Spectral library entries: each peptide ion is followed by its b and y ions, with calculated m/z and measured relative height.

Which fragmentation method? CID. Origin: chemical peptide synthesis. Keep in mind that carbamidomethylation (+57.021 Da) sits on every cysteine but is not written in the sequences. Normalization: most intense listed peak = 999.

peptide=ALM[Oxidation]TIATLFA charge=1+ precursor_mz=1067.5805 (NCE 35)
546.296:48 b5
617.333:79 b6
718.380:111 b7
831.464:714 b8
978.533:999 b9

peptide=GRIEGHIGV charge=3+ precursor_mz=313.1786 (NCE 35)
118.086:50 y1
175.108:30 y2
213.129:10 y4^2+
214.130:110 b2
228.632:150 b4^2+
241.640:60 y5^2+
257.143:70 b5^2+
288.192:80 y3
306.161:40 y6^2+
325.672:70 b6^2+
327.214:90 b3
362.703:100 y7^2+
382.214:90 b7^2+
410.725:999 b8^2+
425.251:120 y4
440.754:20 y8^2+
456.257:60 b4
482.272:160 y5
513.278:10 b5

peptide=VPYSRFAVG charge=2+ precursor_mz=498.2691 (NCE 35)
175.108:20 y2
197.128:30 b2
360.192:20 b3
400.208:60 y7^2+
411.219:260 b7^2+
447.224:100 b4
448.735:999 y8^2+
460.753:240 b8^2+
549.314:10 y5
603.325:20 b5
636.346:70 y6
750.393:20 b6
799.410:190 y7
821.430:150 b7
896.462:50 y8

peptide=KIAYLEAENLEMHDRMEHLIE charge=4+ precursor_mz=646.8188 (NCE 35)
261.145:97 y2
459.750:64 b8^2+
476.287:129 b4
511.287:32 y4
518.246:64 y12^3+
521.753:32 y8^2+
573.314:129 b10^2+
589.371:193 b5
590.282:354 y9^2+
599.275:193 y14^3+
605.302:64 b15^3+
622.954:64 y15^3+
655.803:64 y10^2+
665.968:32 y16^3+
691.996:64 b17^3+
703.355:161 b12^2+
718.413:258 b6
720.324:354 y11^2+
737.682:999 b18^3+
758.017:129 y18^3+
781.696:483 y19^3+
789.451:161 b7
819.391:612 y20^3+
829.398:64 b14^2+
833.887:709 y13^2+
898.409:290 y14^2+
918.493:129 b8
933.927:322 y15^2+
998.449:193 y16^2+
1032.536:97 b9
1037.490:64 b17^2+
1042.499:129 y8
1054.991:97 y17^2+
1106.020:97 b18^2+
1136.522:64 y18^2+